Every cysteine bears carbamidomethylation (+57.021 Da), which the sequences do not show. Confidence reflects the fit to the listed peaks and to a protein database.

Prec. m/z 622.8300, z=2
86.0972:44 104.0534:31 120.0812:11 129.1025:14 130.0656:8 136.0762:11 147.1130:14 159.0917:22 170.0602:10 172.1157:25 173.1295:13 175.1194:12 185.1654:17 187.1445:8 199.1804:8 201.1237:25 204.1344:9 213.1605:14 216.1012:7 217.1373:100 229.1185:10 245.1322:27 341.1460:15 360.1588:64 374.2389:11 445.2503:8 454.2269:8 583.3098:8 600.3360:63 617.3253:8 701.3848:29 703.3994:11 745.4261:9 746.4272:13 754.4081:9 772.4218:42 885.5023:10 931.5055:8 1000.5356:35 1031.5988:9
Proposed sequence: MLDIATPENLK
Confidence: near certain
PTMs: none; Chemical formula: C54H93N13O18S; Error: -2.2 ppm; Share of listed intensity explained: 70%; Cleavages seen: 7 of 10; Source protein: Farnesyl diphosphate synthase (SMACR_03244, A0A8S9A2J7); Taxon: Sordaria macrospora; Cleavage: one end was not made by the enzyme
Annotation: L/I immonium (86.10) | M immonium (104.05) | y(1)-H2O (129.10) | y(1) (147.11) | int. LD-CO (201.12) | a(2) (217.14) | int. LD (229.12) | b(2) (245.13) | int. PEN (341.15) | b(3) (360.16) | y(3) (374.24) | int. PENL (454.23) | y(5)-NH3 (583.31) | y(5) (600.34) | y(6) (701.38) | y(7)-H2O (754.41) | y(7) (772.42) | y(8) (885.50) | y(9) (1000.54)

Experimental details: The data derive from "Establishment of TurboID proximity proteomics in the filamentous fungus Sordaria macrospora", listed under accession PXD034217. Taxonomy: Sordaria macrospora. Sample details: material: mycelium; medium: Sordaria Westergaard's medium with 50 nM biotin and 40 mg/L arginine; time: 4 days growth; treatment: biotin boost 10 µM, 30 min; extract: biotin affinity purification (Strep-Tactin). Peptides were generated by digestion with trypsin. Which instrument? Q Exactive HF. Fragments with a clear isotope pattern were recalculated as singly charged ions.